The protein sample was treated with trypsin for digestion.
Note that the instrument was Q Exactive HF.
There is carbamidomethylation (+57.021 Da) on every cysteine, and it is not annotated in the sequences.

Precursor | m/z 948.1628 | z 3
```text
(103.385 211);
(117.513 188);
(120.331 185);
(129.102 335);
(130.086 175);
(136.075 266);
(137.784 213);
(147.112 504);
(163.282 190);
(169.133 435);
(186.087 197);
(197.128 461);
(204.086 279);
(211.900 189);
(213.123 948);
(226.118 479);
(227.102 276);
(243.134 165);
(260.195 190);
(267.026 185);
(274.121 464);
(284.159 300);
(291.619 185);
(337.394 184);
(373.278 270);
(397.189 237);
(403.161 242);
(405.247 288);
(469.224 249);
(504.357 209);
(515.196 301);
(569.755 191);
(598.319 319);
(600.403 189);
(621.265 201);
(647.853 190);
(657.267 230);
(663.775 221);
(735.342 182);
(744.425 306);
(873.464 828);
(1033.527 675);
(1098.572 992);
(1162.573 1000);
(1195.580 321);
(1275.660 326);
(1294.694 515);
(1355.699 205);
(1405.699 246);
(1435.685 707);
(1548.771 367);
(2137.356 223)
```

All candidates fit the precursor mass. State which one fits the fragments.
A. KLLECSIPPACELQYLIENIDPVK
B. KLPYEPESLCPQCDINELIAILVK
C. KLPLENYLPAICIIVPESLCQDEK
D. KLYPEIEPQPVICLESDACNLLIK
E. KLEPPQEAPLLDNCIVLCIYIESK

Candidate D, KLYPEIEPQPVICLESDACNLLIK. Matches (b and y ions) = 1 for A, 1 for B, 1 for C, 16 for D and 1 for E.

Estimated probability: 0.99
What each peak is:
- y1, 147.112
- y2, 260.195
- y3, 373.278
- y5, 600.403
- y9, 1033.527
- y10, 1162.573
- y11, 1275.660
- y12, 1435.685
- y13, 1548.771
- b3, 405.247
- b6, 744.425
- b7, 873.464
- b9, 1098.572
- b10²⁺, 598.319
- b11, 1294.694
- b11²⁺, 647.853
- y1-H2O, 129.102
- y1-NH3, 130.086
- internal PV-CO, 169.133
- internal PV, 197.128
- internal PQ, 226.118
- internal PE, 227.102
- internal EI, 243.134
- internal IC, 274.121
- internal CLE, 403.161
- internal PEIE, 469.224
- Y immonium, 136.075